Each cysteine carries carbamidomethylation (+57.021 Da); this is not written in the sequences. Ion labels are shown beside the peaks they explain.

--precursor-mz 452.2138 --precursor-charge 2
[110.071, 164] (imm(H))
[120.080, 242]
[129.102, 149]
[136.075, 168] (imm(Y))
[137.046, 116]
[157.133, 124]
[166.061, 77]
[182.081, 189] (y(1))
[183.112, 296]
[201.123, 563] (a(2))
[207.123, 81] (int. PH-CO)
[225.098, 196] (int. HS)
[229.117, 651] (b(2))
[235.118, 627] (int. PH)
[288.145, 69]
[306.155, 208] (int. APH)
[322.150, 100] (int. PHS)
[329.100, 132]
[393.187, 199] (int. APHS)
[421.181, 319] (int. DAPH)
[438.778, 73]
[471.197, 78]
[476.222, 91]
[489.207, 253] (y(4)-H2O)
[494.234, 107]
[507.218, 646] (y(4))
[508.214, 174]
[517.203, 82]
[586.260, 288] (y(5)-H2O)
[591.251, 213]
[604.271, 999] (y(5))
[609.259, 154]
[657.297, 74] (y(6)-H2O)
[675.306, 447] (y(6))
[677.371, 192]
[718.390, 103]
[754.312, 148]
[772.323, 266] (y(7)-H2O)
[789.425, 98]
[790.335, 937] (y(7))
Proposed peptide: LDAPHSTY
Probability correct: 99%
Molecular formula: C40H58N10O14; Calculated monoisotopic mass: 902.4134 Da; Precursor mass error: -0.4 ppm; Backbone bonds with an ion: 5 of 7; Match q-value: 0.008; From protein: Syntaxin-binding protein 2 (STXBP2, Q15833); Protein positions: 147-154; Residues whose order the peaks leave open: H5-T7

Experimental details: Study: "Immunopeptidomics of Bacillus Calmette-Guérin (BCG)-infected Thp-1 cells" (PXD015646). Protease digestion: not performed. Mass spectrometer: Orbitrap Fusion Lumos.